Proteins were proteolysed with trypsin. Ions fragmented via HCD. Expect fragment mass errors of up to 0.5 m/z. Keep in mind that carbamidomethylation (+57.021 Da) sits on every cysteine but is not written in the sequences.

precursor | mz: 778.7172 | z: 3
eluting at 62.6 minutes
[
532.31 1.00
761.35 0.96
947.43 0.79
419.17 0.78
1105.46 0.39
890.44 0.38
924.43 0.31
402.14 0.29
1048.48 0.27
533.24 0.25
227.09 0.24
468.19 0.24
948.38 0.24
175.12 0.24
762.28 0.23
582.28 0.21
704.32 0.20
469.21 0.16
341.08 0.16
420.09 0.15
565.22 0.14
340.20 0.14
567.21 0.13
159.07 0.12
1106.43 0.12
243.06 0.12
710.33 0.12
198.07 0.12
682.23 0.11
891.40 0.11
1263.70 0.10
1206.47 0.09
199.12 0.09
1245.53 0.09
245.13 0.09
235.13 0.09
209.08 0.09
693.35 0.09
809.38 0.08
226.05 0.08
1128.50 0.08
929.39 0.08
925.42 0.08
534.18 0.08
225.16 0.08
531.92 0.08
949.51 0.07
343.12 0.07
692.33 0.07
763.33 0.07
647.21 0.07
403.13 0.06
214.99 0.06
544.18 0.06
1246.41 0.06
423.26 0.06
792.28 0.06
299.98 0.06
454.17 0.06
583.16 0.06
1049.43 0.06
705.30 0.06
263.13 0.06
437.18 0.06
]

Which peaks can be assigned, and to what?
| m/z | ion |
|---|---|
| 175.12 | y1 |
| 419.17 | y3 |
| 532.31 | y4 |
| 647.21 | y5 |
| 704.32 | y6 |
| 761.35 | y7 |
| 890.44 | y8 |
| 947.43 | y9 |
| 1048.48 | y10 |
| 1105.46 | y11 |
| 1206.47 | y12 |
| 1263.70 | y13 |
| 243.06 | b2 |
| 340.20 | b3 |
| 235.13 | b4^2+ |
| 582.28 | b5 |
| 710.33 | b6 |
| 809.38 | b7 |
| 924.43 | b8 |
| 1128.50 | b10 |
| 402.14 | y3-NH3 |
| 929.39 | y9-H2O |
| 544.18 | y11-H2O^2+ |
| 1245.53 | y13-H2O |
| 225.16 | b2-H2O |
| 226.05 | b2-NH3 |
| 692.33 | b6-H2O |
| 693.35 | b6-NH3 |
| 565.22 | b10^2+ or b5-NH3 |
| 403.13 | y3-NH3 isotope |
| 420.09 | y3 isotope |
| 533.24 | y4 isotope |
| 583.16 | b5 isotope |
| 705.30 | y6 isotope |
| 762.28 | y7 isotope |
| 891.40 | y8 isotope |
| 925.42 | b8 isotope |
| 948.38 | y9 isotope |
| 1049.43 | y10 isotope |
| 1106.43 | y11 isotope |
| 1246.41 | y13-H2O isotope |

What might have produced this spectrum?
KNPELQVDFGTGTGEGGDIPFR (0.99)

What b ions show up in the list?
b2, b3, b4, b5, b6, b7, b8 and b10.

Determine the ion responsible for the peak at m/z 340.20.
That's b3 at m/z 340.20, in other words the first 3 residues (KNP), charge 1+.

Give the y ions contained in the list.
y1, y3, y4, y5, y6, y7, y8, y9, y10, y11, y12 and y13.